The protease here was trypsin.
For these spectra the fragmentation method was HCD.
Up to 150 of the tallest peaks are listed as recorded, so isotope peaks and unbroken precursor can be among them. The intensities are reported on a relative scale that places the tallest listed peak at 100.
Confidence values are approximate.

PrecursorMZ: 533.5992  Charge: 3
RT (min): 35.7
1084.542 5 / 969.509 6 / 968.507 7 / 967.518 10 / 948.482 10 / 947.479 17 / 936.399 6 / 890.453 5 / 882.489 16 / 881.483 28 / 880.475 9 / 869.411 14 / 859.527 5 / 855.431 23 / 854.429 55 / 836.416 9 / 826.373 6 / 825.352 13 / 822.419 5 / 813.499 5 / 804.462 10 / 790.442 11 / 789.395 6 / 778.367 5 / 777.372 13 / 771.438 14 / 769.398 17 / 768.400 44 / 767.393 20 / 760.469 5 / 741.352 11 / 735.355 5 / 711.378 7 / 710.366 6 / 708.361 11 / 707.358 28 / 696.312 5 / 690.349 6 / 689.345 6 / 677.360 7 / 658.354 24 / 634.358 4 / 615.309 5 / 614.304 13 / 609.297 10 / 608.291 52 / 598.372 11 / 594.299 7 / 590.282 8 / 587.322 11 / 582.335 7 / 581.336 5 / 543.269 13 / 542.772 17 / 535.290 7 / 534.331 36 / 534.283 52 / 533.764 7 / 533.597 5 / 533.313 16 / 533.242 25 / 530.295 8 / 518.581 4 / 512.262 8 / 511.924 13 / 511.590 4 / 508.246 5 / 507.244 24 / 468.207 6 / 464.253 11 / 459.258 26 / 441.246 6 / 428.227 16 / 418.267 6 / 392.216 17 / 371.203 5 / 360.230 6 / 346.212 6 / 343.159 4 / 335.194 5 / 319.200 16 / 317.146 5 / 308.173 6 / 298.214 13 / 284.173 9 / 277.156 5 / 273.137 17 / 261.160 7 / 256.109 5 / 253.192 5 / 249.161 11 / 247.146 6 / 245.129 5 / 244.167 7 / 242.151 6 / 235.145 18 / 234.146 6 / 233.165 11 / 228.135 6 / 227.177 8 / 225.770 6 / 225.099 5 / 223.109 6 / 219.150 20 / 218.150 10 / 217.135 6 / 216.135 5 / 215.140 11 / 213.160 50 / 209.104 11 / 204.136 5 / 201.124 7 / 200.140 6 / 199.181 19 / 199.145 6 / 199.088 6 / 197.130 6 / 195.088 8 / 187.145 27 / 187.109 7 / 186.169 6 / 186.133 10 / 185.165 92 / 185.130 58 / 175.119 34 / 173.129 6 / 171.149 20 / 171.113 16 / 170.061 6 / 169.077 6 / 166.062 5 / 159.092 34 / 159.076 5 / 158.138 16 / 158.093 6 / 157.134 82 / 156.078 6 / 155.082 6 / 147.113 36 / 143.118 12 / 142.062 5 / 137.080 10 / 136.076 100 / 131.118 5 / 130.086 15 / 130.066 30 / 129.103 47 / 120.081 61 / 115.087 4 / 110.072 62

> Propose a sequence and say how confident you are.
NWTIHGLYWGSHK [firm]

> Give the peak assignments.
- immonium H, 110.072
- y1-H2O, 129.103
- y1-NH3, 130.086
- immonium Y, 136.076
- immonium Y M+1, 137.080
- y1, 147.113
- immonium W, 159.092
- a2, 273.137
- y2, 284.173
- y3, 371.203
- y4, 428.227
- y9^2+, 542.772
- y9^2+ M+1, 543.269
- y5, 614.304
- y5 M+1, 615.309
- y6, 777.372
- y7, 890.453
- y8, 947.479
- y8 M+1, 948.482
- y9, 1084.542
Likely interfering peptide: ALLGEYVTAK/2 at m/z 532.80, with b2 185.130, y2 218.150, b3 298.214, y3 319.200, y4 418.267, y5 581.336, y7 767.393, y8 880.475